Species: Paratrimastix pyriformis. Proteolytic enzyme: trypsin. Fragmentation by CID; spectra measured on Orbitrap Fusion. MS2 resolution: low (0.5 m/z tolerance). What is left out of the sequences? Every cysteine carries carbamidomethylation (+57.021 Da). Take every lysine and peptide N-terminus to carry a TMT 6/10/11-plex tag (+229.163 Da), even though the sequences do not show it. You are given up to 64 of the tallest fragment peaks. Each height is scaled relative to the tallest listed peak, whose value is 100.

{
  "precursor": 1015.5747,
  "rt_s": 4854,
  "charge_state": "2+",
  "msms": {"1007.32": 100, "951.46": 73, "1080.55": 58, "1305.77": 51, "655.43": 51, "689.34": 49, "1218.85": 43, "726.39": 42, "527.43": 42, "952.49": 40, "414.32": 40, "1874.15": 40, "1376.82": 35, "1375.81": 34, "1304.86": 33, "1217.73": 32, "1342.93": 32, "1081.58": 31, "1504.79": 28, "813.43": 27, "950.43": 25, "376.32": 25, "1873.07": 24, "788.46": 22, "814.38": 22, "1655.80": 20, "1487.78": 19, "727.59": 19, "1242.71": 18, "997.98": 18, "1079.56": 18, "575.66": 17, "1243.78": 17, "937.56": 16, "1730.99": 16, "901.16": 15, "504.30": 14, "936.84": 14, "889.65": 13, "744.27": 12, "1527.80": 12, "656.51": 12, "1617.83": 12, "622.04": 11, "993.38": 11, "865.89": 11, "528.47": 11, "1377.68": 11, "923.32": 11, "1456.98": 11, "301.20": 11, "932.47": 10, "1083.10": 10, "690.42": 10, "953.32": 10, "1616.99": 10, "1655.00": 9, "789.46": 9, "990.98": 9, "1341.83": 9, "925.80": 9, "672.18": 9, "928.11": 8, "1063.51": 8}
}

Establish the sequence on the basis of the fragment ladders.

The precursor is at m/z 1015.5747, its charge is 2+, and its neutral mass is 2029.135 Da.

y series, C-terminal end first, starting from the mass of water plus a proton (19.018):
y1 376.32: +357.30 = K(+229.16)
y2 504.30: +127.98 = Q
y4 689.34: +185.04 = a gap that fits A + N, or G + Q (order open)
y5 788.46: +99.12 = V
y6 951.46: +163.00 = Y
y7 1080.55: +129.09 = E
y8 1217.73: +137.18 = H
y9 1304.86: +87.13 = S
y10 1375.81: +70.95 = A
y12 1616.99: +241.18 = a gap that fits L/I + Q (order open)
Whole peptide (MH+) minus the last y ion: 413.15 = a gap that fits A + L/I, or P + S, after taking off the terminal +229.16 (order open)

Stepping through the b ions from the N-terminus, beginning from a proton (1.007):
b1 301.20: +300.19 = A with the terminal +229.16
b2 414.32: +113.12 = L/I
b3 527.43: +113.11 = L/I
b4 655.43: +128.00 = Q
b5 726.39: +70.96 = A
b6 813.43: +87.04 = S
b7 950.43: +137.00 = H
b8 1079.56: +129.13 = E
b9 1242.71: +163.15 = Y
b10 1341.83: +99.12 = V
b? 1655.00: +313.17 = a stretch that the mass alone does not identify
Going from the last b ion to the whole peptide (MH+ minus water): 357.13 = K(+229.16)

Together the steps give ALLQASHEYV<gap 185.04>QK, with each open stretch written as its mass. Read L as L or I.

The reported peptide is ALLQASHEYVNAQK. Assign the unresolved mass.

Gap 185.04 -> NA (185.080)
Total: 2029.136 Da calculated, 2029.135 Da from the precursor.

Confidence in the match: firm
Identified fragments:
376.32: y1
504.30: y2
689.34: y4
788.46: y5
951.46: y6
1080.55: y7
1217.73: y8
1304.86: y9
1375.81: y10
1616.99: y12
301.20: b1
414.32: b2
527.43: b3
655.43: b4
726.39: b5
813.43: b6
950.43: b7
1079.56: b8
1242.71: b9
622.04: b9^2
1341.83: b10
1655.00: b13
1063.51: y7-NH3
932.47: b7-H2O
528.47: b3+i
656.51: b4+i
690.42: y4+i
789.46: y5+i
952.49: y6+i
1081.58: y7+i
1243.78: b9+i
1376.82: y10+i
1617.83: y12+i